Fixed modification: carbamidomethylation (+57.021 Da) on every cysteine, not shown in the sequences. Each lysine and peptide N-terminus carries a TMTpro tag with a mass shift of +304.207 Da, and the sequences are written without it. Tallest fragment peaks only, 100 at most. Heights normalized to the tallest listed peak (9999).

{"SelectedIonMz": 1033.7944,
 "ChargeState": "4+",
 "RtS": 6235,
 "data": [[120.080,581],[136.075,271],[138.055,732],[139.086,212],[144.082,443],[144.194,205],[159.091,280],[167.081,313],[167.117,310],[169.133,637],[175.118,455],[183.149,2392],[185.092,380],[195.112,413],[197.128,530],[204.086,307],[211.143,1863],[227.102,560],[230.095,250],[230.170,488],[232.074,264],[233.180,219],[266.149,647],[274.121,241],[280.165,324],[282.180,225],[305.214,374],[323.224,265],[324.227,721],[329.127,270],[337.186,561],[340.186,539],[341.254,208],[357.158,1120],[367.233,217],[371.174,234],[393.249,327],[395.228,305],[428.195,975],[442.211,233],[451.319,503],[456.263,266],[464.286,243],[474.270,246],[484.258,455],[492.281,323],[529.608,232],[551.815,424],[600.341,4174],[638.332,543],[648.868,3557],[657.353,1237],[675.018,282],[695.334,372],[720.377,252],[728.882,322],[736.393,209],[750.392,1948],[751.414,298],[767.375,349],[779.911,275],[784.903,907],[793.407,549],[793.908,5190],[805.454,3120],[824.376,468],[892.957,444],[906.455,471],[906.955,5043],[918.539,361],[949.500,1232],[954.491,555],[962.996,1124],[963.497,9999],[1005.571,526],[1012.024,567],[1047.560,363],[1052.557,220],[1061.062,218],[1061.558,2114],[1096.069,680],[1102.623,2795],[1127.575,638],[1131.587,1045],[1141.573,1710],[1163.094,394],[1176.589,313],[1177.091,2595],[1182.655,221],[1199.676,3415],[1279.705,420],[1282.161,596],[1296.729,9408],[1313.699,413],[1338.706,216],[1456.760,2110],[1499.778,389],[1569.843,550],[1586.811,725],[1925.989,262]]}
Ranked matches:
#1 CTEEGKWSPELPVCAPIICPPPSIPTFATLR: confident
Mods: only the fixed ones
Precursor mass error: -0.2 ppm
Cleavages seen: 20 of 30
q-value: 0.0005
Protein match: Beta-2-glycoprotein 1 (APOH, P02749)
Residues: 124-154
Taxon: Homo sapiens
Neutral mass: 4131.148 Da
Stretches of unproven order: C1-E3, G5-K6, P9-E10, P16-I17, P25-L30
Ions assigned:
y1 +R	175.12
y7	805.45
y8 +I	918.54
y9 +S	1005.57
y10 +P	1102.62
y10²⁺	551.82
y11 +P	1199.68
y11²⁺	600.34
y12 +P	1296.73
y12²⁺	648.87
y13 +C	1456.76
y13²⁺	728.88
y14 +I	1569.84
b3 +CTE	695.33
b4 +E	824.38
b6 +GK	1313.70
b6²⁺	657.35
b7 +W	1499.78
b7²⁺	750.39
b8 +S	1586.81
b8²⁺	793.91
b10²⁺ +PE	906.96
b11 +L	1925.99
b11²⁺	963.50
b12²⁺ +P	1012.02
b13²⁺ +V	1061.56
b14²⁺ +C	1141.57
b15²⁺ +A	1177.09
b17²⁺ +PI	1282.16
b18²⁺ +I	1338.71
y11-NH3	1182.66
y12-NH3	1279.71
y13-NH3²⁺	720.38
b8-H2O²⁺	784.90
b11-H2O²⁺	954.49
b13-H2O²⁺	1052.56
internal SP-H2O	167.08
internal PP-CO	167.12
internal PV-CO	169.13
internal LP-CO	183.15
internal SP	185.09
internal PP	195.11
internal PV	197.13
internal LP	211.14
internal PE	227.10
internal CA	232.07
internal IC	274.12
internal API	282.18
internal PII	324.23
internal CAP	329.13
internal PEL	340.19
internal PVC	357.16
internal ICP	371.17
internal PPSI	395.23
internal PVCA	428.20
internal CAPI	442.21
internal PIIC	484.26
internal PPPSI	492.28
internal PVCAPI	638.33
immonium F	120.08
immonium W	159.09
whole tag	305.21

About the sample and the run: The sample comes from Homo sapiens. The proteins had been digested by trypsin. Run on Orbitrap Exploris 480, fragmented with HCD.